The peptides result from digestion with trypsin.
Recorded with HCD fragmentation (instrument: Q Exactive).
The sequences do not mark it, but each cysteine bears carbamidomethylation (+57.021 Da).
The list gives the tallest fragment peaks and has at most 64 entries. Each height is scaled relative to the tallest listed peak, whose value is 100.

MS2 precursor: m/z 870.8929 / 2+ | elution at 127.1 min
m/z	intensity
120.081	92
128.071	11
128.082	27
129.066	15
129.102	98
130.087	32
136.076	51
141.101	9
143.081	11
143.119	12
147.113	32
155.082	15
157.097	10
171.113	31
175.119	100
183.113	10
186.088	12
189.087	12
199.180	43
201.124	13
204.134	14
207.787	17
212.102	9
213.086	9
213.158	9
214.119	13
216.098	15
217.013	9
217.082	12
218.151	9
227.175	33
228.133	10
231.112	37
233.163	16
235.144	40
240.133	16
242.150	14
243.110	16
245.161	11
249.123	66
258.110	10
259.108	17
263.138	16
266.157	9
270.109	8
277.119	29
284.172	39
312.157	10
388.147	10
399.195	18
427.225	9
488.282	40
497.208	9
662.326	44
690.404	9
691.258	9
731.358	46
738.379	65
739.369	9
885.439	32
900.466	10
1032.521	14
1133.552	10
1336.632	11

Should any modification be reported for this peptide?
No reportable modification.

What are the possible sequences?
EFESDTFFPEIDHK
Est. probability: 99%

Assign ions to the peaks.
120.081 = Imm-F; 129.102 = y1-H2O; 130.087 = y1-NH3; 147.113 = y1; 249.123 = a2; 259.108 = b2-H2O; 277.119 = b2; 284.172 = y2; 388.147 = b3-H2O; 399.195 = y3; 691.258 = b6-H2O; 738.379 = y6; 885.439 = y7; 1032.521 = y8; 1133.552 = y9